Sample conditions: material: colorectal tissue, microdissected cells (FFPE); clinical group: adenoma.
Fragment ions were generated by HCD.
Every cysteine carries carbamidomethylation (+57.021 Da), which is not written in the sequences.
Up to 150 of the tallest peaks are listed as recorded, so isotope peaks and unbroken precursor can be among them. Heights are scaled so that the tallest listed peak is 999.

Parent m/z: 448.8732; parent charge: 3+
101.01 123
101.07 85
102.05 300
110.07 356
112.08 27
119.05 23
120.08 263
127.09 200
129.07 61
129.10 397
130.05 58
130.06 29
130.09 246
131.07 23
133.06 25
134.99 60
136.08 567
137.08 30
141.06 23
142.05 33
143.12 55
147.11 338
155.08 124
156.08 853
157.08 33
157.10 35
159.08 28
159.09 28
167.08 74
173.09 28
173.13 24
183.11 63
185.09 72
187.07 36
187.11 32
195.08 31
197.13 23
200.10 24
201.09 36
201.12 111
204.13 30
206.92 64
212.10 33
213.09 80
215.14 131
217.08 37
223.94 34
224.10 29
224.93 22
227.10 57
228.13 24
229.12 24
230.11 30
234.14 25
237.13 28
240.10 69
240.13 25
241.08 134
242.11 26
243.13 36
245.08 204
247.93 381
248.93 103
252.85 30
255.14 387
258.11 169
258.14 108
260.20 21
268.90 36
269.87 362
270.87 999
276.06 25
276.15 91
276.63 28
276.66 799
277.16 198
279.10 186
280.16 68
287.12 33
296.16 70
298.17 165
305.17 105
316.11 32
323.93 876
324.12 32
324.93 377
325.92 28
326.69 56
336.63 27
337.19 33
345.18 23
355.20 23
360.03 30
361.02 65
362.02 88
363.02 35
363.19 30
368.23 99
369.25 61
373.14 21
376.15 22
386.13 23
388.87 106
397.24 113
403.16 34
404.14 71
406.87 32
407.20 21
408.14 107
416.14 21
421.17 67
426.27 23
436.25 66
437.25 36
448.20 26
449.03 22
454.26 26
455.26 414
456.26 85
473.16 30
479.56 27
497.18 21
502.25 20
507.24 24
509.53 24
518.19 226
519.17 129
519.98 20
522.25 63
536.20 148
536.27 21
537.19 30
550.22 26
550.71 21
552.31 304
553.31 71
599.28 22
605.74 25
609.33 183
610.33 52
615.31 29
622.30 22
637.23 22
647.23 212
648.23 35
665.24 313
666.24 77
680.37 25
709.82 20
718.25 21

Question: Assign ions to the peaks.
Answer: 156.08 [y1 +H], 255.14 [y2 +V], 368.23 [y3 +I], 455.26 [y4 +S], 228.13 [y4++], 552.31 [y5 +P], 276.66 [y5++], 609.33 [y6 +G], 305.17 [y6++], 680.37 [y7 +A], 258.11 [b2 +QE], 421.17 [b3 +Y], 536.20 [b4 +D], 665.24 [b5 +E], 237.13 [y2-H2O], 437.25 [y4-H2O], 296.16 [y6-H2O++], 240.10 [b2-H2O], 241.08 [b2-NH3], 403.16 [b3-H2O], 404.14 [b3-NH3], 518.19 [b4-H2O], 519.17 [b4-NH3], 647.23 [b5-H2O], 101.07 [a1], 230.11 [a2], 127.09 [internal-GP-CO], 129.07 [internal-AG], 155.08 [internal-GP], 157.10 [internal-PS-CO], 167.08 [internal-PS-H2O], 173.09 [internal-EA-CO], 173.13 [internal-SI-CO], 183.11 [internal-SI-H2O], 185.09 [internal-PS], 201.09 [internal-EA], 201.12 [internal-SI], 217.08 [internal-DE-CO], 224.10 [internal-GPS-H2O], 242.11 [internal-GPS], 245.08 [internal-DE], 279.10 [internal-YD], 280.16 [internal-PSI-H2O], 298.17 [internal-PSI], 316.11 [internal-DEA], 355.20 [internal-GPSI], 373.14 [internal-DEAG], 397.24 [internal-PSIV], 408.14 [internal-EYD], 102.05 [E immonium], 110.07 [H immonium], 136.08 [Y immonium], 137.08 [Y immonium isotope], 157.08 [y1 isotope], 277.16 [y5++ isotope], 456.26 [y4 isotope], 610.33 [y6 isotope], 648.23 [b5-H2O isotope], 666.24 [b5 isotope]

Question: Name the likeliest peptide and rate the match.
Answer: QEYDEAGPSIVH
ID confidence: almost certain

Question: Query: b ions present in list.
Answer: b2, b3, b4 and b5.

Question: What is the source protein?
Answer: Actin, alpha skeletal muscle (ACTA1, P68133), residues 362 to 373; number of other genes with the same peptide: 2.

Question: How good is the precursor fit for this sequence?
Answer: The calculated value is m/z 448.8737, and the resulting error is -1.2 ppm.

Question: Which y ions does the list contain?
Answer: y1, y2, y3, y4, y5, y6 and y7.